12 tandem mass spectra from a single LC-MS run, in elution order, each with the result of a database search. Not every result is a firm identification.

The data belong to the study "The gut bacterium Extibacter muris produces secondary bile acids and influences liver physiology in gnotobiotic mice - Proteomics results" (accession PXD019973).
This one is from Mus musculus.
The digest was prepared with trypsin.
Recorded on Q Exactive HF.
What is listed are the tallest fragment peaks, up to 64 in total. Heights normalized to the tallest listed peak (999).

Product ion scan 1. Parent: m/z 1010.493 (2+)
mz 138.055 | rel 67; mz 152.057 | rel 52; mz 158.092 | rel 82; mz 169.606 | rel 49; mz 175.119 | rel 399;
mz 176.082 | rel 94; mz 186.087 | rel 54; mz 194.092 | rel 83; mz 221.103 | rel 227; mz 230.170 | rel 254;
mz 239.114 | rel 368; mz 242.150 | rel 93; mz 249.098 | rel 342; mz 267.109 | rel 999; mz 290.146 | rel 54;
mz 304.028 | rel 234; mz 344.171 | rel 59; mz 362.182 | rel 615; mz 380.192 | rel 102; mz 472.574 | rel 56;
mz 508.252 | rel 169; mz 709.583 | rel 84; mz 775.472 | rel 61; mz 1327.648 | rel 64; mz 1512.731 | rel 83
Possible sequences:
  HELQANC(cam)YEEVK(tmt)DR (90%)
Matched peaks: 158.092 [y1-NH3], 175.119 [y1], 186.087 [internal AN], 230.170 [intact tag], 239.114 [a2], 242.150 [internal LQ], 249.098 [b2-H2O], 267.109 [b2], 290.146 [y2], 362.182 [b3-H2O], 380.192 [b3], 508.252 [b4], 1327.648 [y8], 1512.731 [y10]

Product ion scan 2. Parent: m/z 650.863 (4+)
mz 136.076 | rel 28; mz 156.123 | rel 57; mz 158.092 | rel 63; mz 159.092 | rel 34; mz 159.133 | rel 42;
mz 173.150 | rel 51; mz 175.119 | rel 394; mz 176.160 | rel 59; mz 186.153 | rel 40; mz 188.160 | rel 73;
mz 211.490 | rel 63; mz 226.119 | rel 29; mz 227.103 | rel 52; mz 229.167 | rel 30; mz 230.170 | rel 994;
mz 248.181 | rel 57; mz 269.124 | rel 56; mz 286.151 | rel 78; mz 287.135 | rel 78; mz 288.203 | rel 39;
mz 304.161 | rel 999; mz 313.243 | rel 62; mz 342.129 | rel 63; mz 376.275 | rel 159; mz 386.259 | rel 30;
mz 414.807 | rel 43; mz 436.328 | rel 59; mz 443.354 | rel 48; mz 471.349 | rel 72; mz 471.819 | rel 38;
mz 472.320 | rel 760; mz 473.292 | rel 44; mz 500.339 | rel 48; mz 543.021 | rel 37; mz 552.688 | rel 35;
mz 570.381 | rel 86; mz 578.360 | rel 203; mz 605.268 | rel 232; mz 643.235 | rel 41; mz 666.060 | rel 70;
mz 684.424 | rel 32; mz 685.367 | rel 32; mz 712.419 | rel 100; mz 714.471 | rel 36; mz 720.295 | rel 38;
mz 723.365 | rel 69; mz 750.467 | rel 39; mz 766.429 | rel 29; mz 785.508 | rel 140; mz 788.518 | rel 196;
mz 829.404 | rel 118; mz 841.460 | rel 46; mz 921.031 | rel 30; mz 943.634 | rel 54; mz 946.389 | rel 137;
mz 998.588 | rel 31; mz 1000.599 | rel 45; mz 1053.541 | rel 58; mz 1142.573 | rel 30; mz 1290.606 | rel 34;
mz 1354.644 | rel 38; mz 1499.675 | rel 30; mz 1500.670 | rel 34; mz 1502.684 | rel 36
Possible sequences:
  (tmt)-KIK(tmt)DPDAAK(tmt)PEDWDER (90%)
  K(tmt)IK(tmt)DPDAAK(tmt)PEDWDER (5%)
Too few site-determining ions to place the modification firmly.
Matched peaks (first sequence): 158.092 [y1-NH3], 159.092 [imm. W], 175.119 [y1], 227.103 [internal PE], 230.170 [intact tag], 286.151 [y2-H2O], 287.135 [y2-NH3], 304.161 [y2], 342.129 [internal PED], 414.807 [b3 2+], 443.354 [a2], 471.349 [b2], 472.320 [b4 2+], 473.292 [internal K(tmt)D], 500.339 [internal AAK(tmt)], 578.360 [b6 2+], 605.268 [y4], 643.235 [internal PEDWD], 666.060 [b12 3+], 685.367 [internal K(tmt)DPD], 712.419 [internal PDAAK(tmt)], 720.295 [y5], 723.365 [y10 2+], 766.429 [b14 3+], 829.404 [y12 2+], 943.634 [b4], 946.389 [y7], 998.588 [b12 2+]

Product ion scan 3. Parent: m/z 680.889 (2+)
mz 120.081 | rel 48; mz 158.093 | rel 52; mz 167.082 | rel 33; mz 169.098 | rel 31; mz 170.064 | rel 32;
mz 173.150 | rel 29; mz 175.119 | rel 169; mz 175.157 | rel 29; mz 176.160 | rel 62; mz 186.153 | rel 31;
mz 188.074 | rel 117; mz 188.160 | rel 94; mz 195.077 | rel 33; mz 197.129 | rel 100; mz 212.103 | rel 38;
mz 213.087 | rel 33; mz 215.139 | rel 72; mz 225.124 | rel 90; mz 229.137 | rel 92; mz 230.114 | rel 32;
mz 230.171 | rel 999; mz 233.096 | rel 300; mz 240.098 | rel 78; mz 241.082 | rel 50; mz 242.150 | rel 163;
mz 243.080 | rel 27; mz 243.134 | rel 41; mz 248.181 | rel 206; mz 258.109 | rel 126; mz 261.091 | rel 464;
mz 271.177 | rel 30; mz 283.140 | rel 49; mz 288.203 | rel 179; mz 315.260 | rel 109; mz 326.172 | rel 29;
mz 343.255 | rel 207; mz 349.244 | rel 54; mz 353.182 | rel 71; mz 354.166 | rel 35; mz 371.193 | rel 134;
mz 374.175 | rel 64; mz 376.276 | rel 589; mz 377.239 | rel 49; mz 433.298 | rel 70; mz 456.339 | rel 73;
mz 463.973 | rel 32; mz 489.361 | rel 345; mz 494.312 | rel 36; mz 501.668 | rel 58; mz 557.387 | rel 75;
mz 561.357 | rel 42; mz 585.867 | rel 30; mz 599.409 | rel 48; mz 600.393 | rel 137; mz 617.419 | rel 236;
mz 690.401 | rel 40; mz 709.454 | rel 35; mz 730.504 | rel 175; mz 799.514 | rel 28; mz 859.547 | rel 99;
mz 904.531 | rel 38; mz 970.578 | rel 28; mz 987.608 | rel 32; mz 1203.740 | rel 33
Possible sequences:
  MELQEIQLK(tmt) (50%)
  MEIQEIQLK(tmt) (50%)
These differ only by I and L, which have the same mass.
Matched peaks (first sequence): 230.171 [intact tag], 233.096 [a2], 243.080 [b2-H2O], 261.091 [b2], 353.182 [internal ELQ-H2O], 371.193 [internal ELQ], 374.175 [b3], 376.276 [y1], 489.361 [y2], 599.409 [y3-H2O], 600.393 [y3-NH3], 617.419 [y3], 730.504 [y4], 859.547 [y5], 970.578 [y6-NH3], 987.608 [y6]

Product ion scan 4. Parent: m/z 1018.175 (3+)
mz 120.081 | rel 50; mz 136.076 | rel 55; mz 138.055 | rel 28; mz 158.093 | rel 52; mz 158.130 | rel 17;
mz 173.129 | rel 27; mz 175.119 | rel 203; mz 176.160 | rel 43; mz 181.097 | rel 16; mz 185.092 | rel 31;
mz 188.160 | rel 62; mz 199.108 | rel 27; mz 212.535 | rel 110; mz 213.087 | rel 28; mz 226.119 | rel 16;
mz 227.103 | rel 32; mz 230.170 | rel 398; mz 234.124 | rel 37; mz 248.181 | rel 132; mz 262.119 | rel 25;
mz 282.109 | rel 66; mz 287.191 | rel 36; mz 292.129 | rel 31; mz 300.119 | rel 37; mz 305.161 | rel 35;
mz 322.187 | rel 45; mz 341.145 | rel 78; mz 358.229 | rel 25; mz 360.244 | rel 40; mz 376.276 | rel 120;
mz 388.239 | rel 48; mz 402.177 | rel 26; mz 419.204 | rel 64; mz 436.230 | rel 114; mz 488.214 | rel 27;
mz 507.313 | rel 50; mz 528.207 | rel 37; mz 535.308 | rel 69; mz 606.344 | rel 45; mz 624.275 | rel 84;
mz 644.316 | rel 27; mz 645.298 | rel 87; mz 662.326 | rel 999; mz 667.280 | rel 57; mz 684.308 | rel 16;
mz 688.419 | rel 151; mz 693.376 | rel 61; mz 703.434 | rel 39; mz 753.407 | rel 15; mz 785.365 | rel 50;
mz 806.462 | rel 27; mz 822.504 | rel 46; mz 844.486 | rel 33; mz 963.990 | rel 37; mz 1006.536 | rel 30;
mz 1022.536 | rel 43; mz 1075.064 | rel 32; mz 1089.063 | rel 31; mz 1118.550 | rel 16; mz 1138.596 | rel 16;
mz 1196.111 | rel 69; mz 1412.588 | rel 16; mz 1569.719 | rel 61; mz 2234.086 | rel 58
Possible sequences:
  (tmt)-GTFASLSELHC(cam)DK(tmt)LHVDPENFR and a sodium ion in place of a proton (+21.982 Da), position not fixed by the fragments (90%)
Matched peaks: 120.081 [imm. F], 158.093 [y1-NH3], 175.119 [y1], 185.092 [internal DP-CO], 199.108 [internal PE-CO], 213.087 [internal DP], 227.103 [internal PE], 230.170 [intact tag], 234.124 [internal NF-CO], 262.119 [internal NF], 287.191 [b1], 305.161 [y2-NH3], 322.187 [y2], 341.145 [internal PEN], 360.244 [a2], 388.239 [b2], 419.204 [y3-NH3], 436.230 [y3], 488.214 [internal PENF], 507.313 [a3], 535.308 [b3], 606.344 [b4], 644.316 [y5-H2O], 645.298 [y5-NH3], 662.326 [y5], 693.376 [b5], 785.365 [b12 2+], 806.462 [b6], 963.990 [b13 2+], 1022.536 [b8], 1089.063 [b15 2+], 1138.596 [b16 2+], 1196.111 [b17 2+], 1569.719 [b12]

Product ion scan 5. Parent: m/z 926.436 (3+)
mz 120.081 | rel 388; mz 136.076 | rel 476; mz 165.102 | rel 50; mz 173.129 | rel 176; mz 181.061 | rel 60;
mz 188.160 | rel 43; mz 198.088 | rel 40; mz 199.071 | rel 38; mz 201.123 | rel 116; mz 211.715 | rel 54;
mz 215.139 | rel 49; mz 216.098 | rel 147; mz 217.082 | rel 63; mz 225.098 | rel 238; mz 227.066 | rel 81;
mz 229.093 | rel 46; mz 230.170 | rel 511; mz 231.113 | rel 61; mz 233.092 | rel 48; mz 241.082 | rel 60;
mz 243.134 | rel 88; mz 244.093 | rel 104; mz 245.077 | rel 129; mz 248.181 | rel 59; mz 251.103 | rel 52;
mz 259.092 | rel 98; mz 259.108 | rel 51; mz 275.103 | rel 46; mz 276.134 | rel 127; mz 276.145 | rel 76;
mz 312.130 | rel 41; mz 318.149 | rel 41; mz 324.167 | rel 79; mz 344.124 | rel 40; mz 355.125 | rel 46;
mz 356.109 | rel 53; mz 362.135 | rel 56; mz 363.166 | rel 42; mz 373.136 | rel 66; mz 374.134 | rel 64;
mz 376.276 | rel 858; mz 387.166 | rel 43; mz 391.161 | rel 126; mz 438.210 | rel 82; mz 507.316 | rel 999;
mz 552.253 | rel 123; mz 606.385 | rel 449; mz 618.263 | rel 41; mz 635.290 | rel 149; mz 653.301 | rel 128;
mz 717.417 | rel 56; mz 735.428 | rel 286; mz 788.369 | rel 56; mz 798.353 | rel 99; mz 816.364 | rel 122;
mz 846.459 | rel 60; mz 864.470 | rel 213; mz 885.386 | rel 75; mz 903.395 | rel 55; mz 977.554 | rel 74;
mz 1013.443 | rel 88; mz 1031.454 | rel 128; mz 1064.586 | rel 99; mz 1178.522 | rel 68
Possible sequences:
  HSVNNTYSQFQDEYSLEEVMK(tmt) (99%)
Matched peaks: 120.081 [imm. F], 136.076 [imm. Y], 173.129 [internal SL-CO], 198.088 [internal NT-H2O], 201.123 [internal SL], 215.139 [internal LE-CO], 216.098 [internal NT], 217.082 [internal DE-CO], 225.098 [b2], 227.066 [internal DE-H2O], 229.093 [internal NN], 230.170 [intact tag], 233.092 [internal YS-H2O], 241.082 [internal EE-H2O], 243.134 [internal LE], 244.093 [internal QD], 245.077 [internal DE], 251.103 [internal YS], 259.092 [internal EE], 276.134 [internal QF], 318.149 [b6-H2O 2+], 324.167 [b3], 355.125 [internal QDE-H2O], 363.166 [internal SQF], 373.136 [internal QDE], 376.276 [y1], 391.161 [internal FQD], 438.210 [b4], 507.316 [y2], 552.253 [b5], 606.385 [y3], 635.290 [b6-H2O], 653.301 [b6], 717.417 [y4-H2O], 735.428 [y4], 788.369 [a7], 798.353 [b7-H2O], 816.364 [b7], 846.459 [y5-H2O], 864.470 [y5], 885.386 [b8-H2O], 903.395 [b8], 977.554 [y6], 1013.443 [b9-H2O], 1031.454 [b9], 1064.586 [y7], 1178.522 [b10]

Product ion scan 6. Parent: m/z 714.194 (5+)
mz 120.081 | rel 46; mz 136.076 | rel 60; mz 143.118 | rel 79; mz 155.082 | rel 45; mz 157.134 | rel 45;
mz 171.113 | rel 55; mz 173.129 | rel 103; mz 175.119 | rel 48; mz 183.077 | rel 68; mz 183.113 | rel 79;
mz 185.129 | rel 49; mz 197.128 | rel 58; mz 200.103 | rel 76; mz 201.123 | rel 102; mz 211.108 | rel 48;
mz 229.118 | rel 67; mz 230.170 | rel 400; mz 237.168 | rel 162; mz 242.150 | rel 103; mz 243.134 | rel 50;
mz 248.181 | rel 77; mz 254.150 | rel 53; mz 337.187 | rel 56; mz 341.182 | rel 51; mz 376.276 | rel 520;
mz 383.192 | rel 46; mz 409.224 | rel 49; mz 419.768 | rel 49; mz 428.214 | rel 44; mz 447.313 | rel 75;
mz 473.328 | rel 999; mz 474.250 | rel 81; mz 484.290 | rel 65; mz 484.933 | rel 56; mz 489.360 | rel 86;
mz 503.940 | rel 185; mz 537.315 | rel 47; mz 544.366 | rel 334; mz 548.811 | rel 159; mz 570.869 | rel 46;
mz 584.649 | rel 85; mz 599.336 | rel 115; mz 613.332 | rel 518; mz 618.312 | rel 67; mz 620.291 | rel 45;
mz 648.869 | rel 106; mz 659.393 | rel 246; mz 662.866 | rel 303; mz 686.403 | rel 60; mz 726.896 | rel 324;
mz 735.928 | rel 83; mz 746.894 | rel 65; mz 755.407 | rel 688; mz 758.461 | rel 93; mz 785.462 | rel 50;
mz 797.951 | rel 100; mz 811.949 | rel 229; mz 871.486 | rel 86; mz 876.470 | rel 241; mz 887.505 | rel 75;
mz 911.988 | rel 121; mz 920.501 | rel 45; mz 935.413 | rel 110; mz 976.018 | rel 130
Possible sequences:
  (tmt)-K(tmt)NHEEEVQGLEAQIASSGLTVEVDAPK(tmt) with an M+1 precursor (99%)
Matched peaks: 143.118 [internal GL-CO], 157.134 [internal IA-CO], 171.113 [internal GL], 173.129 [internal TV-CO], 183.113 [internal TV-H2O], 185.129 [internal IA], 200.103 [internal AQ], 201.123 [internal TV], 211.108 [internal EV-H2O], 229.118 [internal EV], 230.170 [intact tag], 237.168 [y2 2+], 242.150 [internal QI], 243.134 [internal LE], 376.276 [y1], 383.192 [internal VDAP], 409.224 [b6 3+], 419.768 [b3 2+], 428.214 [internal QGLE], 473.328 [y2], 484.290 [b4 2+], 484.933 [b8 3+], 503.940 [b9 3+], 544.366 [y3], 548.811 [b5 2+], 584.649 [b11 3+], 613.332 [b6 2+], 659.393 [y4], 662.866 [b7 2+], 726.896 [b8 2+], 746.894 [b9-NH3 2+], 755.407 [b9 2+], 758.461 [y5], 811.949 [b10 2+], 876.470 [b11 2+], 887.505 [y6], 911.988 [b12 2+], 976.018 [b13 2+]

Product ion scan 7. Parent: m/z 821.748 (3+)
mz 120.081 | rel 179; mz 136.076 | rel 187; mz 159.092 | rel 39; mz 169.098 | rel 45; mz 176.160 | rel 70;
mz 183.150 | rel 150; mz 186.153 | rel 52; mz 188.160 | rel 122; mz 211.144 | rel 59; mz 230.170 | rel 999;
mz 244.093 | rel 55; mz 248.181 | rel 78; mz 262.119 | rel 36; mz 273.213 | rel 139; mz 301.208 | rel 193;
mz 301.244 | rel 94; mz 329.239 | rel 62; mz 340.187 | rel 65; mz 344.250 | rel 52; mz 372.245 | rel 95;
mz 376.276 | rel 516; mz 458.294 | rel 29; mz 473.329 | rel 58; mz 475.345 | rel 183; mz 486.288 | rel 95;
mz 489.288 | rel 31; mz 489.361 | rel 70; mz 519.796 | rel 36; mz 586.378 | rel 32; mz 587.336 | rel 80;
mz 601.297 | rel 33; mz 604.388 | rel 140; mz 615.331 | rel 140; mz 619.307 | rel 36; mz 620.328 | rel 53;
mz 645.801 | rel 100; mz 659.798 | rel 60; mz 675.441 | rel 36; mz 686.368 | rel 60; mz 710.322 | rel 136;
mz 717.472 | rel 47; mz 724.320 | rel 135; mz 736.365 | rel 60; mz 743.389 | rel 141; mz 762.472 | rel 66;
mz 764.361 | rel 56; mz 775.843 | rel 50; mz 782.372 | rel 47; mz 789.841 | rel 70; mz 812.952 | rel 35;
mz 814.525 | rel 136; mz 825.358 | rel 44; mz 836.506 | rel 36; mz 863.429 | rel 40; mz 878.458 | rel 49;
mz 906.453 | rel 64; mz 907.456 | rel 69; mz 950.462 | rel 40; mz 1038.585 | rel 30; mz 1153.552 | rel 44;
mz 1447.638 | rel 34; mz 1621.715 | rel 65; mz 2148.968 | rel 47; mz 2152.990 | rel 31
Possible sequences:
  (tmt)-AANEAGYFNEEMAPIEVK(tmt) with a sodium ion in place of a proton (+21.982 Da); the site is not settled (90%)
Matched peaks: 120.081 [imm. F], 136.076 [imm. Y], 169.098 [internal AP], 183.150 [internal PI-CO], 211.144 [internal PI], 230.170 [intact tag], 244.093 [internal NE], 262.119 [internal FN], 273.213 [a1], 301.208 [b1], 340.187 [internal PIE], 344.250 [a2], 372.245 [b2], 376.276 [y1], 458.294 [a3], 475.345 [y2], 486.288 [b3], 586.378 [y3-H2O], 587.336 [a4], 604.388 [y3], 615.331 [b4], 686.368 [b5], 717.472 [y4], 743.389 [b6], 814.525 [y5], 878.458 [a7], 906.453 [b7], 907.456 [b7 isotope], 1447.638 [b11]

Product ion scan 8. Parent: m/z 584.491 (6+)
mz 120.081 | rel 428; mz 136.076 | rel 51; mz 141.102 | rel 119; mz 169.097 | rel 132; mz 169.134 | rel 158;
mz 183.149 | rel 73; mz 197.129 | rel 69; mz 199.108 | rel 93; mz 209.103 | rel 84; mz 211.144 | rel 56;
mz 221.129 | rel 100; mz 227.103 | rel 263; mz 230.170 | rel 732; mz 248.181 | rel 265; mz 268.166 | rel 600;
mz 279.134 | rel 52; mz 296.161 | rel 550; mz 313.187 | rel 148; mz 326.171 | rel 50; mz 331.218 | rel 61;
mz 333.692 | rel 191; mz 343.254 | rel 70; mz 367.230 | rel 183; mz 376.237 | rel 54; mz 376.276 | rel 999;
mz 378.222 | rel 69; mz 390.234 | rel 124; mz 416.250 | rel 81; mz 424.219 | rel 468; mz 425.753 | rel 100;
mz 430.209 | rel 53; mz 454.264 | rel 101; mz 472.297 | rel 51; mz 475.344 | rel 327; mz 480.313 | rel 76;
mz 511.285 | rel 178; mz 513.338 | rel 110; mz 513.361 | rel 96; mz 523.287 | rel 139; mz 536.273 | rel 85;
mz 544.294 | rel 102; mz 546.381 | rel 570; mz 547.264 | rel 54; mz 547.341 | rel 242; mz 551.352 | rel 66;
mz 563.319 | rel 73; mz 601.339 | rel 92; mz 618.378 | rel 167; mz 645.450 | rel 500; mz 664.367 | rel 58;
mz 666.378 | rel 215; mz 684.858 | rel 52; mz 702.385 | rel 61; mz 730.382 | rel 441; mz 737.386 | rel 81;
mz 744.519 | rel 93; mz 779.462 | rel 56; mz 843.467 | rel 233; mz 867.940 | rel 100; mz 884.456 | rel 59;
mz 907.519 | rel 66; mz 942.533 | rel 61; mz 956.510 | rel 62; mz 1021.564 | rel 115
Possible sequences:
  (tmt)-HIADLAGNPEVILPVPAFNVINGGSHAGNK(tmt) with a sodium ion in place of a proton (+21.982 Da); the site is not settled (40%)
  another sequence or form (60%)
Matched peaks: 120.081 [imm. F], 230.170 [intact tag], 268.166 [internal VPA], 333.692 [b4 2+], 367.230 [b1], 376.276 [y1], 378.222 [y5 2+], 390.234 [b5 2+], 425.753 [b6 2+], 430.209 [internal PAFN], 454.264 [b7 2+], 480.313 [b2], 511.285 [b8 2+], 547.341 [y3], 551.352 [b3], 618.378 [y4], 666.378 [b4], 684.858 [b11 2+], 779.462 [b5], 907.519 [b7], 956.510 [y8], 1021.564 [b8]

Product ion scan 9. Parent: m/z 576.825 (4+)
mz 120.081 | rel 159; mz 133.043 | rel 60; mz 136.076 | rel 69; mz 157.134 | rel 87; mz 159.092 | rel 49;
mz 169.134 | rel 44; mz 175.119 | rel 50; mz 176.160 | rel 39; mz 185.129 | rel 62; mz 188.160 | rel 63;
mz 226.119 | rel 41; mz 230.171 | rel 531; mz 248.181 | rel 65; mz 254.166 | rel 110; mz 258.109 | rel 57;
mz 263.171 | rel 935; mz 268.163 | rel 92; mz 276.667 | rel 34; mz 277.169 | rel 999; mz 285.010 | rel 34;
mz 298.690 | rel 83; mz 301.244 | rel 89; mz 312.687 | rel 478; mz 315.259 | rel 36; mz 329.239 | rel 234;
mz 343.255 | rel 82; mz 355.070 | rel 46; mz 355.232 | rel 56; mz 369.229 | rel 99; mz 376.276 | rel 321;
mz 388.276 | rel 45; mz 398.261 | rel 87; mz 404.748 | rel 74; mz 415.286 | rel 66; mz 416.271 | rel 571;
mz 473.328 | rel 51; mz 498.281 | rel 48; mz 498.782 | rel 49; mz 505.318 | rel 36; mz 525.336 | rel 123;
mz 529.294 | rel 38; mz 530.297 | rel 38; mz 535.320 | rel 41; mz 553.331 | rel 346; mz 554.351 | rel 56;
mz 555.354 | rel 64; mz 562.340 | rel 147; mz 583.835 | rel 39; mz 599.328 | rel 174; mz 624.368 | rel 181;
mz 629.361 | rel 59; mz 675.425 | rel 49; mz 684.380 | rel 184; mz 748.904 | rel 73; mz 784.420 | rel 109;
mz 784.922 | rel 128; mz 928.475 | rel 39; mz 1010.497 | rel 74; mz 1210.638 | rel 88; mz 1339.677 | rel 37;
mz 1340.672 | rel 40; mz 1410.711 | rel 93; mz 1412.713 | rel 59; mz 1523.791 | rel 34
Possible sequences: no confident match

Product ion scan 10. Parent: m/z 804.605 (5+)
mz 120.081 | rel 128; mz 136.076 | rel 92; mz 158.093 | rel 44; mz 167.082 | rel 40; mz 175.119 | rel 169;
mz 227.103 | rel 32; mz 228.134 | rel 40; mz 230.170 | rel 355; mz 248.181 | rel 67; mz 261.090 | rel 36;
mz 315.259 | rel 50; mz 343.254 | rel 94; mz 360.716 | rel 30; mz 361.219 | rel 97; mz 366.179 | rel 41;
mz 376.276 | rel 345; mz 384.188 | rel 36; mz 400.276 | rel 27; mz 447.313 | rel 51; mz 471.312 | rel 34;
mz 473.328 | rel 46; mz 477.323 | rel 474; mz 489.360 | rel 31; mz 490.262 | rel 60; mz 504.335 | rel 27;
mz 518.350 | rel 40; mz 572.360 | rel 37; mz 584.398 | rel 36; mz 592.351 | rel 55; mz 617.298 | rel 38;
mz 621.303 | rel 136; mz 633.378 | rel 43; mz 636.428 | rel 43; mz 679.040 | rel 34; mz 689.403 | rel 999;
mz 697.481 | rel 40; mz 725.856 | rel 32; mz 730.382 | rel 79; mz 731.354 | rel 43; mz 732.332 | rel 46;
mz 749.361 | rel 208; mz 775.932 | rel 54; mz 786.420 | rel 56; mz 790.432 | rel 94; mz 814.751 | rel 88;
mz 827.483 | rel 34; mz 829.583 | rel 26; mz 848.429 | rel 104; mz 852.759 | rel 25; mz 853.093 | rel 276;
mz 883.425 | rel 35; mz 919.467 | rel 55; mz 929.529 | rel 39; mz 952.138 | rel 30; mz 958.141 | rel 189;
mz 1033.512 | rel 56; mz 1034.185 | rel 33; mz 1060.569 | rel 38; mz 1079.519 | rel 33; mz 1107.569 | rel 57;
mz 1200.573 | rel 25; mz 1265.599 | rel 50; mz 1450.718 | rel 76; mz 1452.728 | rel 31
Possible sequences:
  (tmt)-GLATFC(cam)LDK(tmt)DALRDEYDDLSDLNAVQMESVR with an M+1 precursor (98%)
Matched peaks: 120.081 [imm. F], 136.076 [imm. Y], 158.093 [y1-NH3], 175.119 [y1], 230.170 [intact tag], 361.219 [y3], 366.179 [y6-H2O 2+], 400.276 [b2], 471.312 [b3], 490.262 [y4], 572.360 [b4], 621.303 [y5], 679.040 [b14 3+], 731.354 [y6-H2O], 732.332 [y6-NH3], 749.361 [y6], 790.432 [b10 2+], 814.751 [b17 3+], 848.429 [y7], 853.093 [b18 3+], 919.467 [y8], 958.141 [b21 3+], 1033.512 [y9], 1107.569 [b8]

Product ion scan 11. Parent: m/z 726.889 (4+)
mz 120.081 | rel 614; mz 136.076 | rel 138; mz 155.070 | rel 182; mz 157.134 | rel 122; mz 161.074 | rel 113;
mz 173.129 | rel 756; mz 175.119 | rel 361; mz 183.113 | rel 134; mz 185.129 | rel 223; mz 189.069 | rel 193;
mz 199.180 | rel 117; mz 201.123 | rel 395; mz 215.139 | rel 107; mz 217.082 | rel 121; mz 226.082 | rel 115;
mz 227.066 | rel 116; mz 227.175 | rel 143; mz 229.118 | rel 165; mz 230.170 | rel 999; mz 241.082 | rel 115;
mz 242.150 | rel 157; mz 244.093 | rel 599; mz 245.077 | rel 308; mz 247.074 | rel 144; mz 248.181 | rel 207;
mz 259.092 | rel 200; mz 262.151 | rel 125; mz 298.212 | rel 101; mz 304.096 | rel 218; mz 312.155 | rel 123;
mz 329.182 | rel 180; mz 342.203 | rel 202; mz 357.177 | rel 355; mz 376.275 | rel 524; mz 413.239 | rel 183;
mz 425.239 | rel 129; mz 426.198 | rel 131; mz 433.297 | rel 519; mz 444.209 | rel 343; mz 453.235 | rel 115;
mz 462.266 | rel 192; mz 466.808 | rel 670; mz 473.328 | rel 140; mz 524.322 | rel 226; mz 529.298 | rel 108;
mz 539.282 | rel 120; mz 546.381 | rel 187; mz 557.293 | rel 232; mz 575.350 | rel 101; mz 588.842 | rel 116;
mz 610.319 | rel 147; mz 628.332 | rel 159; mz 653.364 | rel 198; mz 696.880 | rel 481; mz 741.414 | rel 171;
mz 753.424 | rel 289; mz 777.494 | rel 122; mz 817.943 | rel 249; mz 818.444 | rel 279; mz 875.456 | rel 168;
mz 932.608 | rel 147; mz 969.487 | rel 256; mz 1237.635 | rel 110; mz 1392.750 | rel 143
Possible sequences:
  SLQDIIAILGMDELSEEDK(tmt)LTVSR (98%)
Matched peaks: 157.134 [internal IA-CO], 161.074 [internal GM-CO], 173.129 [a2], 175.119 [y1], 183.113 [b2-H2O], 185.129 [internal IA], 189.069 [internal GM], 199.180 [internal II-CO], 201.123 [b2], 215.139 [internal LT], 217.082 [internal SE], 227.066 [internal DE-H2O], 227.175 [internal II], 229.118 [internal DI], 230.170 [intact tag], 241.082 [internal EE-H2O], 242.150 [internal LQ], 244.093 [internal QD], 245.077 [internal DE], 247.074 [internal MD], 259.092 [internal EE], 262.151 [y2], 298.212 [internal IIA], 304.096 [internal GMD], 312.155 [b3-NH3], 329.182 [b3], 342.203 [internal DII], 357.177 [internal LQD], 413.239 [internal DIIA], 426.198 [b4-H2O], 444.209 [b4], 462.266 [y4], 466.808 [y6 2+], 524.322 [y7 2+], 529.298 [a5], 539.282 [b5-H2O], 557.293 [b5], 575.350 [y5], 588.842 [y8 2+], 653.364 [y9 2+], 696.880 [y10 2+], 741.414 [b7], 753.424 [y11 2+], 817.943 [y12 2+], 818.444 [y12 2+ isotope], 875.456 [y13 2+], 932.608 [y6], 969.487 [y15 2+], 1392.750 [y10]

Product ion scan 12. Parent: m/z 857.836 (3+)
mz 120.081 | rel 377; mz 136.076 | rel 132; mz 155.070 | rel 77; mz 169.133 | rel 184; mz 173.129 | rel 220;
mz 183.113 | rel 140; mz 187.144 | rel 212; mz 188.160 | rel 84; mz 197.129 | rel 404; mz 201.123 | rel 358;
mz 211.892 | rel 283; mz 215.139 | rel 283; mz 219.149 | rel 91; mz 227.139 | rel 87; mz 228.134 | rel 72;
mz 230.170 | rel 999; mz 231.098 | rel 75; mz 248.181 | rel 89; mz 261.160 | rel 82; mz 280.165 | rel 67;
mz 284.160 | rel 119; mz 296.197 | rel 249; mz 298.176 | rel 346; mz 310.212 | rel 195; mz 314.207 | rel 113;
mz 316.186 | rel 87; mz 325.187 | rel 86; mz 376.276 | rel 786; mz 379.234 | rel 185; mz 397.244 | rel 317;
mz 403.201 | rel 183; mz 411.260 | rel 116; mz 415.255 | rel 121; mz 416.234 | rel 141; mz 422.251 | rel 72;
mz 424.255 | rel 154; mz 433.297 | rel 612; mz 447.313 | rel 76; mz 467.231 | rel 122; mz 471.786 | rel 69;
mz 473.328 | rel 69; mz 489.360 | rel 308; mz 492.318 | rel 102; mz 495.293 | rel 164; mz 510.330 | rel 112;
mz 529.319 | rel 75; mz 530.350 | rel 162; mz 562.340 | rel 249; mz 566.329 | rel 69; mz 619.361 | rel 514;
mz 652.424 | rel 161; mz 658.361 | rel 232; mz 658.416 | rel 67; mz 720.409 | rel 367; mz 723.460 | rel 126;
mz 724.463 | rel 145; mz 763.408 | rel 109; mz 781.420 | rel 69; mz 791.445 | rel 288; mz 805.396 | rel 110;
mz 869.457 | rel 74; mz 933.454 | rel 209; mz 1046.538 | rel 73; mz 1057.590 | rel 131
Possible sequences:
  VTLTLPVLNAAQSIIFVATGEGK(tmt) (90%)
Matched peaks: 120.081 [imm. F], 173.129 [a2], 183.113 [b2-H2O], 201.123 [b2], 230.170 [intact tag], 296.197 [b3-H2O], 298.176 [internal TLT-H2O], 310.212 [internal LPV], 314.207 [b3], 316.186 [internal TLT], 376.276 [y1], 397.244 [b4-H2O], 411.260 [internal TLPV], 415.255 [b4], 424.255 [internal PVLN], 433.297 [y2], 495.293 [internal PVLNA], 510.330 [b5-H2O], 562.340 [y3], 566.329 [internal PVLNAA], 619.361 [y4], 720.409 [y5], 724.463 [b7], 791.445 [y6]